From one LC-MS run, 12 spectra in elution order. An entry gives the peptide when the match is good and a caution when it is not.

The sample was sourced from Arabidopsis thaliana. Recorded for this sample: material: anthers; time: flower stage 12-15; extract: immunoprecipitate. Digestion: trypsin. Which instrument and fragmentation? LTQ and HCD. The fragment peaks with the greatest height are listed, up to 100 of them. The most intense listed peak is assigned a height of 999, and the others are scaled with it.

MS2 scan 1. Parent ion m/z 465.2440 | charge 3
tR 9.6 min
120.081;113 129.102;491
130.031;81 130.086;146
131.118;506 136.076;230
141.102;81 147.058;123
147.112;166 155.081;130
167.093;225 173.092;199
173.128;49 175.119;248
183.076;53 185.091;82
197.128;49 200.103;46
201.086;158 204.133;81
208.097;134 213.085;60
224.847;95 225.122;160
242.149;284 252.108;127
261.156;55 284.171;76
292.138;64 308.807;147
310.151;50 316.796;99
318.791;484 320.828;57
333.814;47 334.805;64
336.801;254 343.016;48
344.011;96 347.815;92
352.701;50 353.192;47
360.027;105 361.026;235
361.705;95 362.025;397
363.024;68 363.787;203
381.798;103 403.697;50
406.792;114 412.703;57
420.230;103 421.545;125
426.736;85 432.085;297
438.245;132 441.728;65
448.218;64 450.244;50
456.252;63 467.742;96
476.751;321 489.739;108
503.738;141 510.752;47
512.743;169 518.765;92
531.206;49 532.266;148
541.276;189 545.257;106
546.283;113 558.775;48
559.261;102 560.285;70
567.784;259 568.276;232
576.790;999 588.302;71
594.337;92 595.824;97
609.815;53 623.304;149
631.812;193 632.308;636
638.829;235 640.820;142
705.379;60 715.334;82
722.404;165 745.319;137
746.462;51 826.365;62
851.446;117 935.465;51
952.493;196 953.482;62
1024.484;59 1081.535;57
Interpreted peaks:
147.112,y(1) +K
438.245,y(3) +PH(cam)
722.404,y(5) +QR
361.705,y(5)++
851.446,y(6) +E
952.493,y(7) +T
476.751,y(7)++
1081.535,y(8) +E
541.276,y(8)++
576.790,y(9)++ +A
640.820,y(10)++ +Q
242.149,b(2) +LQ
129.102,y(1)-H2O
130.086,y(1)-NH3
705.379,y(5)-NH3
353.192,y(5)-NH3++
935.465,y(7)-NH3
467.742,y(7)-H2O++
532.266,y(8)-H2O++
567.784,y(9)-H2O++
568.276,y(9)-NH3++
631.812,y(10)-H2O++
632.308,y(10)-NH3++
225.122,b(2)-NH3
Potential peptides:
- LQAETEQRPH(cam)K (confidence 65%)

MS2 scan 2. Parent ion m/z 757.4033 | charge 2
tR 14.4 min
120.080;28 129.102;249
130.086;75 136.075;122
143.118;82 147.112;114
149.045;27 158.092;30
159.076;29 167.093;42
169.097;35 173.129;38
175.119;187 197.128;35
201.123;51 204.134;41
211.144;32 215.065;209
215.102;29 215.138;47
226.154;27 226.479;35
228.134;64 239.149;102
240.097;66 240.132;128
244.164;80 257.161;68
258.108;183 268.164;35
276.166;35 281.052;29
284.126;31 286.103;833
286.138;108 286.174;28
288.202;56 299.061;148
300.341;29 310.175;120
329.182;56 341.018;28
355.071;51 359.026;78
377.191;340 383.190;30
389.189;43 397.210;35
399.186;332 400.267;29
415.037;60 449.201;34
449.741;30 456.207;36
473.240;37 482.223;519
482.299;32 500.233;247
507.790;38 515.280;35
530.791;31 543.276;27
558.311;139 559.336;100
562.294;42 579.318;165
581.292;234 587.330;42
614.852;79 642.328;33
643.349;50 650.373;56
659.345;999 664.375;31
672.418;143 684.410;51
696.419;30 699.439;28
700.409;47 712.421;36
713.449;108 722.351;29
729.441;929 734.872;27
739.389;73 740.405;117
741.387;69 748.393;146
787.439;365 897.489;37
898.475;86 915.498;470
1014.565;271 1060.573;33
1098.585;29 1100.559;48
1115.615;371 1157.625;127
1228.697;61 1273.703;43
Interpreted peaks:
175.119,y(1) +R
276.166,y(2) +T
562.294,y(5) +GTQ
659.345,y(6) +P
787.439,y(7) +K
915.498,y(8) +Q
1014.565,y(9) +V
507.790,y(9)++
1115.615,y(10) +T
558.311,y(10)++
1228.697,y(11) +L
614.852,y(11)++
650.373,y(12)++ +A
215.065,b(2) +(fo)-GE
286.103,b(3) +A
399.186,b(4) +L
500.233,b(5) +T
158.092,y(1)-NH3
897.489,y(8)-H2O
898.475,y(8)-NH3
449.741,y(8)-NH3++
1098.585,y(10)-NH3
482.223,b(5)-H2O
581.292,b(6)-H2O
258.108,a(3)
748.393,p-H2O++
159.076,int GT
173.129,int TV-CO
197.128,int LT-H2O
201.123,int TV
215.138,int LT
226.154,int KP
228.134,int VQ
257.161,int QK
268.164,int ALT-H2O
286.174,int ALT
329.182,int TVQ
Potential peptides:
- (fo)-GEALTVQKPGTQTR (confidence 90%)
Elemental formula: C63H108N20O23 | Calculated mass: 1512.7896 Da | Backbone bonds with an ion: 10 of 13 | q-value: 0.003

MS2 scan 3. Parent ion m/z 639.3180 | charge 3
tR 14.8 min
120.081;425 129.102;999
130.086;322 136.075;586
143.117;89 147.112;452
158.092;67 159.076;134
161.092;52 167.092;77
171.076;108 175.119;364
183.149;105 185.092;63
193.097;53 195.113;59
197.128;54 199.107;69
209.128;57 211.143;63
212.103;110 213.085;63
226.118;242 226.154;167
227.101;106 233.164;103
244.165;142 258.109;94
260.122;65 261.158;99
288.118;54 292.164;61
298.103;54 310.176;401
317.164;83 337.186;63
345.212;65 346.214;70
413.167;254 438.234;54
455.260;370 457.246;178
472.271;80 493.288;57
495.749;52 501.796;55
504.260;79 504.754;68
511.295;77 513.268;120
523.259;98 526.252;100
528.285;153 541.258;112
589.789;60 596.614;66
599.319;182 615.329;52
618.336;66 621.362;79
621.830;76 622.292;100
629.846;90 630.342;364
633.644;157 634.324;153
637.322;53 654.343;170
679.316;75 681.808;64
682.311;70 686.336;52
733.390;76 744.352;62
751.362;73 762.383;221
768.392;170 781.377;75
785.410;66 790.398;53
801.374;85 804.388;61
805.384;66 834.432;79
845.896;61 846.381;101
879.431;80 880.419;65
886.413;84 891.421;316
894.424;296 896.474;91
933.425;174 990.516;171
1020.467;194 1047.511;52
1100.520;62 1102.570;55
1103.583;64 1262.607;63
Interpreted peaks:
147.112,y(1) +K
310.176,y(2) +Y
457.246,y(3) +F
528.285,y(4) +A
599.319,y(5) +A
762.383,y(6) +Y
891.421,y(7) +E
1020.467,y(8) +E
1262.607,y(10) +NK
781.377,y(12)++ +E(cam)I
845.896,y(13)++ +E
894.424,y(14)++ +P
226.154,b(2) +KP
541.258,b(4) +EE(cam)
654.343,b(5) +I
768.392,b(6) +N
896.474,b(7) +K
513.268,b(8)++ +E
129.102,y(1)-H2O
130.086,y(1)-NH3
292.164,y(2)-H2O
209.128,b(2)-NH3
337.186,b(3)-H2O
523.259,b(4)-H2O
637.322,b(5)-NH3
751.362,b(6)-NH3
504.260,b(8)-H2O++
504.754,b(8)-NH3++
633.644,p-NH3+++
199.107,int PE-CO
227.101,int PE
413.167,int PEE(cam)
526.252,int PEE(cam)I
120.081,immonium F
136.075,immonium Y
Potential peptides:
- KPEE(cam)INKEEYAAFYK (confidence 85%)
Elemental formula: C88H130N20O28 | Calculated mass: 1914.9363 Da | Backbone bonds with an ion: 14 of 14 | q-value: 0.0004

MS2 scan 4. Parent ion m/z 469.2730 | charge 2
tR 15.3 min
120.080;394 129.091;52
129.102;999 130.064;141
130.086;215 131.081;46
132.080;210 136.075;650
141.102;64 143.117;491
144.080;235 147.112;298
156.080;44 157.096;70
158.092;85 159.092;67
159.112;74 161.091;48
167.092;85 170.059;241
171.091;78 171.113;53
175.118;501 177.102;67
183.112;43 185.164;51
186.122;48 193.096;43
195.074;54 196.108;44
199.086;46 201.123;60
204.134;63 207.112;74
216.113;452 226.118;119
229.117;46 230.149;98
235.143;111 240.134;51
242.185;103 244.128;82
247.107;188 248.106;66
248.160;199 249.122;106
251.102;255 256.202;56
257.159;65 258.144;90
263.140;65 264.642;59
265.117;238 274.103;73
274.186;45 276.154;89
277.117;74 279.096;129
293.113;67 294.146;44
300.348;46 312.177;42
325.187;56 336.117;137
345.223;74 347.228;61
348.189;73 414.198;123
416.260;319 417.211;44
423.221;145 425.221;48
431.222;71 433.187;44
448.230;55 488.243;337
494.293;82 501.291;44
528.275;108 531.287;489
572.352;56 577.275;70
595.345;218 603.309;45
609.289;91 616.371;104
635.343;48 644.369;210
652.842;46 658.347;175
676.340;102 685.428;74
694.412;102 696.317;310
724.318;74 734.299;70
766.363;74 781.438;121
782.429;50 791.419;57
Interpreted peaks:
147.112,y(1) +K
248.160,y(2) +T
347.228,y(3) +V
494.293,y(4) +F
595.345,y(5) +T
694.412,y(6) +V
781.438,y(7) +S
157.096,b(1) +(fo)-K
244.128,b(2) +S
791.419,b(7)
130.086,y(1)-NH3
230.149,y(2)-H2O
226.118,b(2)-H2O
325.187,b(3)-H2O
129.102,a(1)
348.189,int VTF
120.080,immonium F
Potential peptides:
- (fo)-KSVTFVTK (confidence 85%)
- K(fo)SVTFVTK (confidence 5%)
Too few site-determining ions to place the modification firmly.
Elemental formula: C43H72N10O13 | Calculated mass: 936.5280 Da | Backbone bonds with an ion: 7 of 7 | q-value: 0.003

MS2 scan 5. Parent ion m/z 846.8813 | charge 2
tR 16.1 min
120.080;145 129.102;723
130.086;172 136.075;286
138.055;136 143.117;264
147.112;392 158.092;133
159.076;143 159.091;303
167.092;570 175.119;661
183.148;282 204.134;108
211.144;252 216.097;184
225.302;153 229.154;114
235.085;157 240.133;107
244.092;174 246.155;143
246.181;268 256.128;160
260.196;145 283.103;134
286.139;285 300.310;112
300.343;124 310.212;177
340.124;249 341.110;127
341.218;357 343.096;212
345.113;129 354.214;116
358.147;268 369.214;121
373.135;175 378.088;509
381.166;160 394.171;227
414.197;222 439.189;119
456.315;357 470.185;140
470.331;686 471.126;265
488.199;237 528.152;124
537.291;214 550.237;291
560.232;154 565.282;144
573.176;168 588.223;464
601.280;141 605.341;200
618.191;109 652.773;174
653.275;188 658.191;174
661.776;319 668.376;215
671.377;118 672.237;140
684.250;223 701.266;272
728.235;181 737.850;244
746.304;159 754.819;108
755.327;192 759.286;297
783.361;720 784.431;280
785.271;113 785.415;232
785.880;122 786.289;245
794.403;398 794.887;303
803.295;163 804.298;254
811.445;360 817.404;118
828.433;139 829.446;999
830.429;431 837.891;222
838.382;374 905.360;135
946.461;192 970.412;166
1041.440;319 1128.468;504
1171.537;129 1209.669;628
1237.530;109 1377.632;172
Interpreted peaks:
175.119,y(1) +R
550.237,y(4) +C(cam)QS
970.412,y(8)
1041.440,y(9) +A
1128.468,y(10) +S
661.776,y(11)++ +H(cam)
754.819,y(12)++ +W
565.282,b(4)
158.092,y(1)-NH3
652.773,y(11)-H2O++
746.304,y(12)-NH3++
537.291,a(4)
120.080,immonium F
159.091,immonium W
653.275,y(11)-H2O++ iso1
755.327,y(12)++ iso1
Potential peptides:
- LAWH(cam)SAGTFDC(cam)QSR (confidence 90%)
Elemental formula: C72H105N23O23S | Calculated mass: 1691.7474 Da | Backbone bonds with an ion: 7 of 13 | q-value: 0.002

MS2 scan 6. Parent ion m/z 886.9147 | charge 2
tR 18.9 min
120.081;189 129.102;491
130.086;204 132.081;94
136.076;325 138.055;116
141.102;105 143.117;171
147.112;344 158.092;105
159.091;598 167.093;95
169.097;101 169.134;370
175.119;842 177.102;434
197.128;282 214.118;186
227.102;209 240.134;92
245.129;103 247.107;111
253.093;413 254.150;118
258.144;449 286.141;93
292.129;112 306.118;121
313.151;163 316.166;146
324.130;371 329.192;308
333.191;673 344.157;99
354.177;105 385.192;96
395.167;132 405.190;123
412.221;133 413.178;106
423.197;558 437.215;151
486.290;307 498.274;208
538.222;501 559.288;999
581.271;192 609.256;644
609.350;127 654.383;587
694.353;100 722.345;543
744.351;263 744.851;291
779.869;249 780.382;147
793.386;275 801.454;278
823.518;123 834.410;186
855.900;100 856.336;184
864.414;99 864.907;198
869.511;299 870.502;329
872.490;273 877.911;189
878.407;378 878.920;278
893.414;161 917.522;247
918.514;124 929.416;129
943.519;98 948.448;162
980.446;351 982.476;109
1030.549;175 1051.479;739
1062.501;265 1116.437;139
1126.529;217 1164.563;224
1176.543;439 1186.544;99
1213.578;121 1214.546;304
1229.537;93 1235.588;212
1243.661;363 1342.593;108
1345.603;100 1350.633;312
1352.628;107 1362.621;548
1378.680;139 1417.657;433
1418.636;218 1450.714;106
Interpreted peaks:
147.112,y(1) +K
333.191,y(2) +W
559.288,y(4) +PE
893.414,y(7) +GNY
980.446,y(8) +S
1164.563,y(10) +IA
1235.588,y(11) +A
1350.633,y(12) +D
744.351,y(13)++ +H
286.141,b(2) +(cam)-DL
423.197,b(3) +H
538.222,b(4) +D
609.256,b(5) +A
722.345,b(6) +I
793.386,b(7) +A
1051.479,b(10) +SGN
1214.546,b(11) +Y
129.102,y(1)-H2O
130.086,y(1)-NH3
316.166,y(2)-NH3
405.190,b(3)-H2O
258.144,a(2)
581.271,a(5)
694.353,a(6)
1186.544,a(11)
877.911,p-H2O++
878.407,p-NH3++
324.130,int HDA
413.178,int PEW
437.215,int LHDA
136.076,immonium Y
159.091,immonium W
744.851,y(13)++ iso1
Potential peptides:
- (cam)-DLHDAIASGNYPEWK (confidence 40%)
- D(cam)LHDAIASGNYPEWK (confidence 30%)
Too few site-determining ions to place the modification firmly.

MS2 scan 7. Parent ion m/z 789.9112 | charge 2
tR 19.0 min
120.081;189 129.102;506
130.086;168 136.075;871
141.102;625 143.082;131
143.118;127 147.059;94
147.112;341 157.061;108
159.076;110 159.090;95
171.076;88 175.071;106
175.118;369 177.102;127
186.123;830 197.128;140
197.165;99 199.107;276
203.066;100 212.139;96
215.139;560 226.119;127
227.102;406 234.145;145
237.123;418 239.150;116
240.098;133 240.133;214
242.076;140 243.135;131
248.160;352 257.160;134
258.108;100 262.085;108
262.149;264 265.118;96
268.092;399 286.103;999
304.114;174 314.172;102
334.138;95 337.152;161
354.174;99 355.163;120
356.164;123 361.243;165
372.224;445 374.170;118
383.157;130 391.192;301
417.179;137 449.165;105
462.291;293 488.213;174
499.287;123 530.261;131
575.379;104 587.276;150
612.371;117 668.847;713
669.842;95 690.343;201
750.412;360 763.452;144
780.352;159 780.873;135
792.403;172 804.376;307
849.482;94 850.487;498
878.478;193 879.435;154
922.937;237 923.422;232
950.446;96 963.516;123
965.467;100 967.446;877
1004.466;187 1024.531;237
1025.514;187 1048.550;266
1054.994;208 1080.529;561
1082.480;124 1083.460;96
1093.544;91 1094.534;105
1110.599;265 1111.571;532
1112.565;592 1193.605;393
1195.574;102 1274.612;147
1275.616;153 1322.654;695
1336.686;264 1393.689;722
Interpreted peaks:
175.118,y(1) +R
262.149,y(2) +S
391.192,y(3) +E
690.343,y(6) +AID
804.376,y(7) +N
967.446,y(8) +Y
1080.529,y(9) +L
1193.605,y(10) +L
1322.654,y(11) +E
1393.689,y(12) +A
186.123,b(1) +(cam)-K
257.160,b(2) +A
499.287,b(4) +EL
612.371,b(5) +L
374.170,y(3)-NH3
488.213,y(4)-H2O
239.150,b(2)-H2O
240.133,b(2)-NH3
314.172,int AEL
136.075,immonium Y
Potential peptides:
- (cam)-KAELLYNAIDESR (confidence 70%)
- K(cam)AELLYNAIDESR (confidence 20%)
Too few site-determining ions to place the modification firmly.

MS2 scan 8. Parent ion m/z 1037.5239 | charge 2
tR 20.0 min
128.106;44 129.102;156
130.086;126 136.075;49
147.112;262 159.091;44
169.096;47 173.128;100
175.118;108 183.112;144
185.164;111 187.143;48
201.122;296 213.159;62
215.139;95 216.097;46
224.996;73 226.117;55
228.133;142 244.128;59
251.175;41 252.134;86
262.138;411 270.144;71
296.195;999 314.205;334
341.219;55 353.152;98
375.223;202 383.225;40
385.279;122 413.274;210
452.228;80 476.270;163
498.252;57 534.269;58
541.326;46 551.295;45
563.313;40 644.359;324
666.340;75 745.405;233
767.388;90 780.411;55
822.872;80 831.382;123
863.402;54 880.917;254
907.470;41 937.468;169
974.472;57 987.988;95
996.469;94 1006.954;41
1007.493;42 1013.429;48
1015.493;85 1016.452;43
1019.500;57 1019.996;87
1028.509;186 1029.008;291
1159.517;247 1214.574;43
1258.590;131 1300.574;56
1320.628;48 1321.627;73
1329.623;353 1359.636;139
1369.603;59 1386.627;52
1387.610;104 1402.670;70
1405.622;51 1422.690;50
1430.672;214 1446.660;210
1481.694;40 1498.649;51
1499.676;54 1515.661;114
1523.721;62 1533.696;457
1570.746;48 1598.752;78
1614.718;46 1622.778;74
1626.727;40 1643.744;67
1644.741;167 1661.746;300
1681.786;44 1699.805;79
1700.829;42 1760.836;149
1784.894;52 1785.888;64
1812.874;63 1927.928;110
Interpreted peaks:
147.112,y(1) +K
262.138,y(2) +D
375.223,y(3) +I
476.270,y(4) +T
644.359,y(6) +PA
745.405,y(7) +T
1159.517,y(10) +YND(na)
1258.590,y(11) +V
1359.636,y(12) +T
1446.660,y(13) +S
1533.696,y(14) +S
1661.746,y(15) +Q
831.382,y(15)++
1760.836,y(16) +V
880.917,y(16)++
987.988,y(18)++ +TI
201.122,b(2) +VT
314.205,b(3) +I
413.274,b(4) +V
541.326,b(5) +Q
1329.623,b(12)
1430.672,b(13) +T
1598.752,b(15) +PA
1699.805,b(16) +T
1812.874,b(17) +I
1927.928,b(18) +D
129.102,y(1)-H2O
130.086,y(1)-NH3
244.128,y(2)-H2O
1643.744,y(15)-H2O
1644.741,y(15)-NH3
822.872,y(15)-NH3++
183.112,b(2)-H2O
296.195,b(3)-H2O
1681.786,b(16)-H2O
173.128,a(2)
385.279,a(4)
1402.670,a(13)
1784.894,a(17)
1028.509,p-H2O++
1029.008,p-NH3++
169.096,int PA
185.164,int IV-CO
187.143,int TI-CO
213.159,int IV
215.139,int TI
216.097,int QS
228.133,int VQ
252.134,int TPA-H2O
270.144,int TPA
341.219,int IVQ
383.225,int PATI
498.252,int PATID
136.075,immonium Y
1785.888,a(17) iso1
Potential peptides:
- VTIVQSSTVYNDTPATIDK with a sodium ion in place of a proton (+21.982 Da) (unlocalised) (confidence 45%)
- VTIVQSSTVYNDTPATLDK plus a sodium ion in place of a proton (+21.982 Da), site not determined (confidence 45%)
The sequence fits with Ile and with Leu.

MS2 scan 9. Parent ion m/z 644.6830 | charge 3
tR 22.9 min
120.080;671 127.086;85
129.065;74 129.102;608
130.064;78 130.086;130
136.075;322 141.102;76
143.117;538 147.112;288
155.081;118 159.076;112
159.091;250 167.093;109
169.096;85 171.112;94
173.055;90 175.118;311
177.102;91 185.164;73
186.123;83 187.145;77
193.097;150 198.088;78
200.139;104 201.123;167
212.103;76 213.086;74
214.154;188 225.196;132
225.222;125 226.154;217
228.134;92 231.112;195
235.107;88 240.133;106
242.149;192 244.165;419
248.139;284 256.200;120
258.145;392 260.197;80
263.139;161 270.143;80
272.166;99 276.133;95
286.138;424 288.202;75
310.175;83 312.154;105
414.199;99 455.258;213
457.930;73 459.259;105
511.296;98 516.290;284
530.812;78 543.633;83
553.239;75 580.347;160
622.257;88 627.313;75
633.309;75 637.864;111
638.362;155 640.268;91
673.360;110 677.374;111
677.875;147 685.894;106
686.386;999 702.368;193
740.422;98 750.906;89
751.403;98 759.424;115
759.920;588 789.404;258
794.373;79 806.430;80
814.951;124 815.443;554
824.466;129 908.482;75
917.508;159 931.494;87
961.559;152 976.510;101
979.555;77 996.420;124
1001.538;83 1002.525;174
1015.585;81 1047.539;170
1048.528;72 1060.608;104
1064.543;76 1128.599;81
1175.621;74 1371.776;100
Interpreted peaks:
147.112,y(1) +K
244.165,y(2) +P
455.258,y(4) +PN
228.134,y(4)++
961.559,y(8)
1060.608,y(9) +V
530.812,y(9)++
580.347,y(10)++ +V
637.864,y(11)++ +D
1371.776,y(12) +P
686.386,y(12)++
759.920,y(13)++ +F
173.055,b(2) +DG
286.138,b(3) +I
414.199,b(4) +Q
129.102,y(1)-H2O
130.086,y(1)-NH3
226.154,y(2)-H2O
677.374,y(12)-H2O++
677.875,y(12)-NH3++
750.906,y(13)-H2O++
751.403,y(13)-NH3++
814.951,y(14)-H2O++
815.443,y(14)-NH3++
258.145,a(3)
312.154,int PDV
120.080,immonium F
638.362,y(11)++ iso1
Potential peptides:
- DGIQFPDVVH(cam)ALKPNPK (confidence 70%)

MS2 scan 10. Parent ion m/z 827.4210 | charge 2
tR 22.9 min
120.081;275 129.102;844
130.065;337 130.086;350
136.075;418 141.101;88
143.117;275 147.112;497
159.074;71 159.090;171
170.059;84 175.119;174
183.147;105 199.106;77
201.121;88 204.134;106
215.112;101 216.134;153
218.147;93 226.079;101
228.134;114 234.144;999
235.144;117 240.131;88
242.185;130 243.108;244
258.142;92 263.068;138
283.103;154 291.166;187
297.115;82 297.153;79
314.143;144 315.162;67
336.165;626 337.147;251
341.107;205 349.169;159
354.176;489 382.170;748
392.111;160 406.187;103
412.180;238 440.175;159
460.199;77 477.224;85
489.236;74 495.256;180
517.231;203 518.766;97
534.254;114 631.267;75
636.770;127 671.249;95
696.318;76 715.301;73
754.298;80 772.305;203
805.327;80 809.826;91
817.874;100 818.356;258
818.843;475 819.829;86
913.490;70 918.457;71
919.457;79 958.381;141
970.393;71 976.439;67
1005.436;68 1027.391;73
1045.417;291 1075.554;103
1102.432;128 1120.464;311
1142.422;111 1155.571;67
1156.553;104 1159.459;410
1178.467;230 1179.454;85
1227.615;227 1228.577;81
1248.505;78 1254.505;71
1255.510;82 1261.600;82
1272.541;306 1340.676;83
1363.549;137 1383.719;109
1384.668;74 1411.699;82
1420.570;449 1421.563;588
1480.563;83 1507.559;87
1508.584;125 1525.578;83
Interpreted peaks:
175.119,y(1) +R
1156.553,y(10)
1227.615,y(11) +A
1340.676,y(12) +I
1411.699,y(13) +A
243.108,b(2) +(cam)-NA
314.143,b(3) +A
226.079,b(2)-NH3
297.115,b(3)-NH3
215.112,a(2)
120.081,immonium F
136.075,immonium Y
Potential peptides:
- (cam)-NAAIANSYFVGSINR (confidence 25%)

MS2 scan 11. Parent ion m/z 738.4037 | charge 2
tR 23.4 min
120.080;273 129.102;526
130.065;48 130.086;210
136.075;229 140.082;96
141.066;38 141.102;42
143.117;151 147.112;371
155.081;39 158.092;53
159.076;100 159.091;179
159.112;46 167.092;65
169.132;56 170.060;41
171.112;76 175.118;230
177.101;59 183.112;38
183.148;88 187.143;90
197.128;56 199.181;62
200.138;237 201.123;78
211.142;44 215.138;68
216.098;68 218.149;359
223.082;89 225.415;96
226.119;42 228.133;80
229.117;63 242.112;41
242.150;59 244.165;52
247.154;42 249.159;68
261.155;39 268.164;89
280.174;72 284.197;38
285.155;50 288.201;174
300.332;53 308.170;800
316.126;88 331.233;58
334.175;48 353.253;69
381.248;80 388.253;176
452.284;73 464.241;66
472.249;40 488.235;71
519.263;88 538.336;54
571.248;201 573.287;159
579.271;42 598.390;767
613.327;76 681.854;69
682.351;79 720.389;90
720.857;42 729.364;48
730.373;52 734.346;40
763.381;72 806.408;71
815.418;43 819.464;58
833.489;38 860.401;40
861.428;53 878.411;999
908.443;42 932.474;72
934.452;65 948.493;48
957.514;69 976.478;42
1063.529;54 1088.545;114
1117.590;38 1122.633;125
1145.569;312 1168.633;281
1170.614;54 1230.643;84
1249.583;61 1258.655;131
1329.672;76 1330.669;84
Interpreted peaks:
147.112,y(1) +K
218.149,y(2) +A
331.233,y(3) +L
388.253,y(4) +G
598.390,y(6) +PL
1168.633,y(12)
681.854,y(13)++ +H(cam)
308.170,b(2) +LH(cam)
519.263,b(5) +PGG
763.381,b(7) +PF
878.411,b(8) +D
488.235,b(9)++ +P
1088.545,b(10) +L
1145.569,b(11) +G
573.287,b(11)++
1258.655,b(12) +L
129.102,y(1)-H2O
130.086,y(1)-NH3
200.138,y(2)-H2O
201.123,y(2)-NH3
860.401,b(8)-H2O
280.174,a(2)
143.117,int LG-CO
155.081,int PG
171.112,int LG
183.148,int PL-CO
211.142,int PL
242.150,int GLA
268.164,int PLG
284.197,int LGL
381.248,int PLGL
452.284,int PLGLA
571.248,int PGGPFD
120.080,immonium F
682.351,y(13)++ iso1
Potential peptides:
- LH(cam)PGGPFDPLGLAK (confidence 55%)
- (cam)-LHPGGPFDPLGLAK (confidence 15%)
Too few site-determining ions to place the modification firmly.

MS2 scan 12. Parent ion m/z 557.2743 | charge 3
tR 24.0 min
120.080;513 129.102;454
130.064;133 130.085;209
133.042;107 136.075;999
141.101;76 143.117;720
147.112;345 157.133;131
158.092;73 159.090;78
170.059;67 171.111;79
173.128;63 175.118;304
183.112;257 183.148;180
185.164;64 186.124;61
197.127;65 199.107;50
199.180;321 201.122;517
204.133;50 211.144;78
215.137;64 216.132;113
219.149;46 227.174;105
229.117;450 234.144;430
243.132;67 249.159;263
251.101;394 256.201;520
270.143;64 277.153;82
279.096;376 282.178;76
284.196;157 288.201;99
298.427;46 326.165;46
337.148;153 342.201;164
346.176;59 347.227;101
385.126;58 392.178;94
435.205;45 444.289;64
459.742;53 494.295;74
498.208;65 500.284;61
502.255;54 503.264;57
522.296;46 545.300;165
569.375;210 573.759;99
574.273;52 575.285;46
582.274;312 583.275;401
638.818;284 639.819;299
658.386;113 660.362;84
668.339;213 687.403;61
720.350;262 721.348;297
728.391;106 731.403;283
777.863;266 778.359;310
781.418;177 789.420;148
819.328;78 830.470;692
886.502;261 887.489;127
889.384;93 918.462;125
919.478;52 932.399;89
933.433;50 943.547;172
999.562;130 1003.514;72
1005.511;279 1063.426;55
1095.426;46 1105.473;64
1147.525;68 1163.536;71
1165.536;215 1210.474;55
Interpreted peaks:
147.112,y(1) +K
234.144,y(2) +S
347.227,y(3) +L
494.295,y(4) +F
668.339,y(5) +C(pam)
781.418,y(6) +L
459.742,y(7)++ +H
1005.511,y(8) +S
503.264,y(8)++
1165.536,y(9) +C(cam)
583.275,y(9)++
639.819,y(10)++ +L
721.348,y(11)++ +Y
229.117,b(2) +ID
392.178,b(3) +Y
889.384,b(7)
129.102,y(1)-H2O
130.085,y(1)-NH3
216.132,y(2)-H2O
1147.525,y(9)-H2O
574.273,y(9)-H2O++
201.122,a(2)
385.126,int C(cam)SH
435.205,int LC(pam)F
498.208,int LC(cam)SH
120.080,immonium F
133.042,immonium C(cam)
136.075,immonium Y
Potential peptides:
- IDYLC(cam)SHLC(pam)FLSK (confidence 75%)